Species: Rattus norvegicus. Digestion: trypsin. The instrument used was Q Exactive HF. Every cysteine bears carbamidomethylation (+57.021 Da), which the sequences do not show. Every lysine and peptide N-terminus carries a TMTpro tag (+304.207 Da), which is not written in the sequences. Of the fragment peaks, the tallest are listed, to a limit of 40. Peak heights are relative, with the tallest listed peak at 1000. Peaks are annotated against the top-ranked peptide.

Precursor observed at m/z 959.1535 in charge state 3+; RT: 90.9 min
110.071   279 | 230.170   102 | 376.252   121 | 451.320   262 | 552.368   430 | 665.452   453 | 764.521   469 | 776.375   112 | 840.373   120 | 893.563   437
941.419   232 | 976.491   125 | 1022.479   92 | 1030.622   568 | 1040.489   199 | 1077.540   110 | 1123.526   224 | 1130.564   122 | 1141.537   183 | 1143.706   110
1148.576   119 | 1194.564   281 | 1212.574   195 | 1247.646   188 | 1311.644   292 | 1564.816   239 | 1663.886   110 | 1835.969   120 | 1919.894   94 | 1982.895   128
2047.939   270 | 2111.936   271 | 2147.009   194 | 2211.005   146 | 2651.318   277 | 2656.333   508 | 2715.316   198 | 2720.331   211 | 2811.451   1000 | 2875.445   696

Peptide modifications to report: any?
Yes. Mods: oxidation on M2.

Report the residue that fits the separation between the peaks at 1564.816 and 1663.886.
The observed gap, 99.070, agrees with the residue mass of valine (V), 99.068.

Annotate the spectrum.
y1: 451.320
y2: 552.368
y3: 665.452
y4: 764.521
y5: 893.563
y6: 1030.622
y7: 1143.706
y10: 1564.816
y11: 1663.886
y13: 1835.969
b1: 376.252
b5: 840.373
b6: 941.419
b7: 1040.489
b8: 1141.537
b9: 1212.574
b10: 1311.644
b15: 1982.895
b16: 2111.936
b17: 2211.005
b5-CH4SO: 776.375
b7-CH4SO: 976.491
b7-H2O: 1022.479
b8-CH4SO: 1077.540
b8-H2O: 1123.526
b9-CH4SO: 1148.576
b9-H2O: 1194.564
b10-CH4SO: 1247.646
b16-CH4SO: 2047.939
b17-CH4SO: 2147.009
p: 2875.445
H immonium: 110.071

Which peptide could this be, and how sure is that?
AM(+15.99)SDDTVTAVCCTLHEVITK (99%)

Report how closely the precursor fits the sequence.
Compared with the calculated m/z (959.1547), the error amounts to -1.2 ppm.

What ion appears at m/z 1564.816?
For m/z 1564.816, the assignment is y10: the last 10 residues (CCTLHEVITK), charge 1+.

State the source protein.
RCG53354 (rCG_53354, A6JMY4), residues 422 to 441; it is shared, with other genes numbering 1.

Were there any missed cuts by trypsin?
No site was missed.